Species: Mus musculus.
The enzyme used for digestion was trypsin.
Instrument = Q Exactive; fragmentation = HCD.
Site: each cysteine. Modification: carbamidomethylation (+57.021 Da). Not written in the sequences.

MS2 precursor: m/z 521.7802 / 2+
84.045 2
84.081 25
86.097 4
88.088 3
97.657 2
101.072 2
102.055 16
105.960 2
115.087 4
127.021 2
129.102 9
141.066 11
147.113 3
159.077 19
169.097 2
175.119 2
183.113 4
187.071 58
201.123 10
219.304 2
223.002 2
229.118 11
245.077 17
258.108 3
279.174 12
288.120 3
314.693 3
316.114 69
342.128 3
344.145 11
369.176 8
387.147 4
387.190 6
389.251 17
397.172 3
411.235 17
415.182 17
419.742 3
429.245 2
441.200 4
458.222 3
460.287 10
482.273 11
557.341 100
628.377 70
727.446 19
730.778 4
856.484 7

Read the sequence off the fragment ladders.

The precursor is at m/z 521.7802, its charge is 2+, and its neutral mass is 1041.546 Da.

y ions read from the C-terminal end; the starting point is water plus a proton (19.018):
y1 147.113: +128.095 = K
y 389.251: +242.138 = maybe E + L/I, or K + N; order not shown
y 460.287: +71.036 = A
y 557.341: +97.054 = P
y 628.377: +71.036 = A
y 727.446: +99.069 = V
y 856.484: +129.038 = E
MH+ minus the last y ion: 186.07 = maybe W, or A + D, or E + G; order not shown

b ions read from the N-terminal end; the starting point is a proton (1.007):
b 187.071: +186.064 = maybe W, or A + D, or E + G; order not shown
b 316.114: +129.043 = E
b 415.182: +99.068 = V

Together the steps give (186.064 Da)EVAPA(242.138 Da)K, with each open stretch written as its mass.

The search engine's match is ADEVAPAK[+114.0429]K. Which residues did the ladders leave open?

186.064 Da is AD, whose residues add up to 186.064.
242.138 Da is K[+114.0429], whose residues add up to 242.138.
Whole peptide: calculated 1041.545 Da, measured 1041.546.

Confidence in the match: high
Labelled peaks: 84.045 imm. E-H2O; 84.081 imm. K-NH3; 102.055 imm. E; 129.102 y1-H2O; 147.113 y1; 159.077 a2; 169.097 internal AP; 187.071 b2; 201.123 internal EV-CO; 229.118 internal EV; 245.077 internal DE; 279.174 y4++; 288.120 a3; 314.693 y5++; 316.114 b3; 344.145 internal DEV; 387.190 a4; 389.251 y2; 397.172 b4-H2O; 411.235 internal PAK[+114.0429]; 415.182 b4; 419.742 y7-H2O++; 460.287 y3; 482.273 internal APAK[+114.0429]; 557.341 y4; 628.377 y5; 727.446 y6; 856.484 y7